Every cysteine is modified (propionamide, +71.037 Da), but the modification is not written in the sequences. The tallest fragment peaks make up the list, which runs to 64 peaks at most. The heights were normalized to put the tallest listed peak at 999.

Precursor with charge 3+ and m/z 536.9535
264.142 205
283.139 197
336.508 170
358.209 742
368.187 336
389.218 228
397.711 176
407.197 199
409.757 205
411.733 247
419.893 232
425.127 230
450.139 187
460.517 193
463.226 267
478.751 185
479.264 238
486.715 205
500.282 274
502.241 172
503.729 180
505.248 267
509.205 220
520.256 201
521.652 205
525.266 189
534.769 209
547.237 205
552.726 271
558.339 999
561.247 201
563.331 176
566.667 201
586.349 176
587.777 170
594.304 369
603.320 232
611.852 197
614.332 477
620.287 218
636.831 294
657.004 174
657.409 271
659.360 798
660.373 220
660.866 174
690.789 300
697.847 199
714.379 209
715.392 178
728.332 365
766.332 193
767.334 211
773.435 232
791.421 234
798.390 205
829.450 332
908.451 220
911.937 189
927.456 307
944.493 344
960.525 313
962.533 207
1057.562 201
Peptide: YQLFLDSLRDPNK
P(correct): 0.70
Annotated peaks: 358.21 y3, 829.45 y7, 1057.56 y9, 659.36 y11^2, 927.46 y8-NH3, 594.30 y10-NH3^2, 714.38 y12-H2O^2

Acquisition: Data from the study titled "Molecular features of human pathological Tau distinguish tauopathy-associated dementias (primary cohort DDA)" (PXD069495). Species sampled: Homo sapiens. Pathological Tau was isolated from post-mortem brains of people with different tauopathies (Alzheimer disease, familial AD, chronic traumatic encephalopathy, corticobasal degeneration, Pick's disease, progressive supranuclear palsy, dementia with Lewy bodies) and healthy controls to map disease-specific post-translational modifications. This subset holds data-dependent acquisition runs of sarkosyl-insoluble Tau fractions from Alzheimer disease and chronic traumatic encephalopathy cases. Sample conditions: material: cerebral cortex; clinical group: chronic traumatic encephalopathy; extract: sarkosyl-insoluble fraction. Digestion protease: trypsin. Data were collected on timsTOF Pro.